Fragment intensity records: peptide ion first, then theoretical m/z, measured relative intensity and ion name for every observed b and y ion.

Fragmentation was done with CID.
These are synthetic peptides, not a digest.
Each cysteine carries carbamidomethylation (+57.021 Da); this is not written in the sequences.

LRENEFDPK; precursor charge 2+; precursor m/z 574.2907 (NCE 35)
244.1656 = 38 = y2
270.1924 = 1 = b2
318.1554 = 1 = y5++
359.1925 = 1 = y3
375.1768 = 1 = y6++
399.2350 = 1 = b3
452.7116 = 1 = b7++
501.2380 = 1 = b8++
506.2609 = 2 = y4
513.2780 = 1 = b4
517.7487 = 1 = y8++
635.3035 = 1 = y5
642.3206 = 3 = b5
749.3464 = 1 = y6
789.3890 = 1 = b6
878.3890 = 1 = y7
904.4159 = 100 = b7
1001.4687 = 1 = b8

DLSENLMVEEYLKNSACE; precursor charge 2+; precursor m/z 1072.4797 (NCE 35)
308.0911 = 13 = y2
316.1503 = 1 = b3
379.1282 = 6 = y3
445.1929 = 1 = b4
466.1602 = 5 = y4
557.2477 = 4 = y9++
559.2358 = 4 = b5
580.2031 = 17 = y5
671.3032 = 2 = y11++
672.3199 = 17 = b6
708.2981 = 100 = y6
793.3655 = 1 = y13++
803.3604 = 17 = b7
821.3822 = 44 = y7
839.9033 = 6 = b14++
850.3869 = 2 = y14++
883.4193 = 12 = b15++
902.4288 = 26 = b8
918.9379 = 9 = b16++
958.4243 = 11 = y16++
984.4455 = 46 = y8
998.9532 = 59 = b17++
1014.9662 = 16 = y17++
1031.4714 = 14 = b9
1113.4882 = 34 = y9
1160.5140 = 17 = b10
1242.5306 = 72 = y10
1323.5773 = 28 = b11
1341.5991 = 36 = y11
1436.6614 = 48 = b12
1472.6396 = 22 = y12
1564.7563 = 12 = b13
1585.7236 = 6 = y13
1678.7993 = 8 = b14
1699.7666 = 4 = y14
1765.8313 = 14 = b15
1828.8092 = 1 = y15
1836.8684 = 49 = b16
1915.8412 = 1 = y16
1996.8990 = 1 = b17

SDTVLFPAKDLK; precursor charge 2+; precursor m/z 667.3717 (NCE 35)
203.0663 = 1 = b2
260.1969 = 40 = y2
304.1139 = 9 = b3
336.2080 = 1 = y6++
375.2238 = 9 = y3
403.1823 = 10 = b4
409.7422 = 1 = y7++
466.2842 = 4 = y8++
480.2635 = 4 = b9++
503.3188 = 4 = y4
515.8184 = 20 = y9++
516.2664 = 20 = b5
537.7769 = 1 = b10++
566.3422 = 48 = y10++
574.3559 = 3 = y5
594.3190 = 1 = b11++
623.8557 = 2 = y11++
671.4086 = 6 = y6
760.3876 = 1 = b7
818.4771 = 83 = y7
831.4247 = 1 = b8
931.5612 = 61 = y8
959.5197 = 1 = b9
1030.6295 = 5 = y9
1074.5466 = 100 = b10
1131.6772 = 2 = y10
1187.6306 = 14 = b11

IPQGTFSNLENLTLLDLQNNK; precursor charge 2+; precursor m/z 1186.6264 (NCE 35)
339.2027 = 1 = b3
375.1987 = 7 = y3
396.2242 = 1 = b4
497.2718 = 3 = b5
503.2572 = 17 = y4
586.3377 = 2 = y10++
616.3413 = 70 = y5
643.3591 = 1 = y11++
644.3402 = 9 = b6
707.8804 = 1 = y12++
731.3682 = 100 = y6
731.3723 = 100 = b7
764.4225 = 1 = y13++
821.4440 = 2 = y14++
844.4523 = 80 = y7
845.4152 = 38 = b8
938.4942 = 1 = y16++
957.5364 = 72 = y8
958.4993 = 38 = b9
989.0180 = 1 = y17++
1017.5287 = 2 = y18++
1058.5841 = 93 = y9
1087.5419 = 26 = b10
1171.6681 = 25 = y10
1201.5848 = 20 = b11
1285.7111 = 58 = y11
1314.6688 = 34 = b12
1414.7537 = 54 = y12
1415.7166 = 47 = b13
1527.8376 = 24 = y13
1528.8005 = 49 = b14
1641.8806 = 63 = y14
1641.8846 = 63 = b15
1728.9126 = 37 = y15
1756.9116 = 42 = b16
1869.9956 = 12 = b17
1875.9811 = 19 = y16
1977.0287 = 5 = y17
1998.0542 = 8 = b18

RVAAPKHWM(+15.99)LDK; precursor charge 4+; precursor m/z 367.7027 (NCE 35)
147.1128 = 16 = y1
164.1106 = 1 = b3++
188.1155 = 1 = y3++
199.6292 = 1 = b4++
248.1555 = 1 = b5++
254.1574 = 8 = b7+++
256.1768 = 9 = b2
261.6332 = 2 = y4++
262.1397 = 5 = y2
282.4707 = 1 = y6+++
312.2030 = 2 = b6++
316.1838 = 11 = b8+++
325.1690 = 1 = y7+++
327.2139 = 71 = b3
354.6729 = 41 = y5++
357.5199 = 78 = y8+++
375.2238 = 13 = y3
380.7325 = 20 = b7++
398.2510 = 37 = b4
402.8903 = 10 = b10+++
404.8780 = 2 = y10+++
423.2024 = 7 = y6++
437.9008 = 2 = y11+++
441.2326 = 100 = b11+++
473.7721 = 14 = b8++
487.2498 = 8 = y7++
495.3038 = 4 = b5
522.2592 = 9 = y4
535.7762 = 54 = y8++
547.2899 = 9 = b9++
571.2948 = 7 = y9++
603.8318 = 3 = b10++
606.8134 = 3 = y10++
623.3987 = 10 = b6
656.3475 = 1 = y11++
708.3385 = 4 = y5
760.4576 = 1 = b7
845.3975 = 6 = y6

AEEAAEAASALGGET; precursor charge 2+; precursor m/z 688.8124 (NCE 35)
201.0870 = 1 = b2
249.1081 = 1 = y2
306.1296 = 1 = y3
330.1296 = 7 = b3
363.1510 = 10 = y4
401.1667 = 7 = b4
472.2038 = 17 = b5
476.2351 = 16 = y5
547.2722 = 16 = y6
601.2464 = 85 = b6
634.3043 = 88 = y7
672.2835 = 35 = b7
705.3414 = 35 = y8
743.3206 = 85 = b8
776.3785 = 100 = y9
830.3527 = 19 = b9
901.3898 = 14 = b10
905.4211 = 26 = y10
976.4582 = 11 = y11
1014.4738 = 38 = b11
1047.4952 = 10 = y12
1071.4952 = 5 = b12
1128.5167 = 3 = b13
1176.5378 = 1 = y13
1257.5593 = 7 = b14
1305.5804 = 1 = y14

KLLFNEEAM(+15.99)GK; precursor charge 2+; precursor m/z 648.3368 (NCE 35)
204.1343 = 1 = y2
242.1863 = 2 = b2
276.1283 = 1 = y5++
340.6496 = 1 = y6++
351.1697 = 1 = y3
355.2704 = 2 = b3
373.2158 = 1 = b6++
397.6711 = 1 = y7++
422.2068 = 5 = y4
437.7371 = 1 = b7++
471.2053 = 1 = y8++
473.2556 = 1 = b8++
502.3388 = 4 = b4
527.7473 = 1 = y9++
546.7733 = 1 = b9++
551.2494 = 4 = y5
575.2841 = 1 = b10++
584.2894 = 1 = y10++
616.3817 = 100 = b5
680.2920 = 3 = y6
745.4243 = 2 = b6
794.3349 = 10 = y7
874.4669 = 5 = b7
941.4033 = 15 = y8
945.5040 = 3 = b8
1054.4874 = 21 = y9
1092.5394 = 3 = b9
1149.5609 = 2 = b10
1167.5714 = 13 = y10

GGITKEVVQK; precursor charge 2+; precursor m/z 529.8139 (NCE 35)
228.1343 = 19 = b3
229.1421 = 2 = b5++
275.1714 = 19 = y2
329.1819 = 39 = b4
343.1976 = 1 = b7++
365.7265 = 3 = y6++
374.2398 = 33 = y3
392.7318 = 4 = b8++
416.2504 = 84 = y7++
457.2769 = 13 = b5
473.3082 = 77 = y4
501.3031 = 19 = y9++
586.3195 = 29 = b6
602.3508 = 100 = y5
685.3879 = 64 = b7
730.4457 = 81 = y6
784.4564 = 90 = b8
831.4935 = 79 = y7
912.5149 = 53 = b9
944.5775 = 2 = y8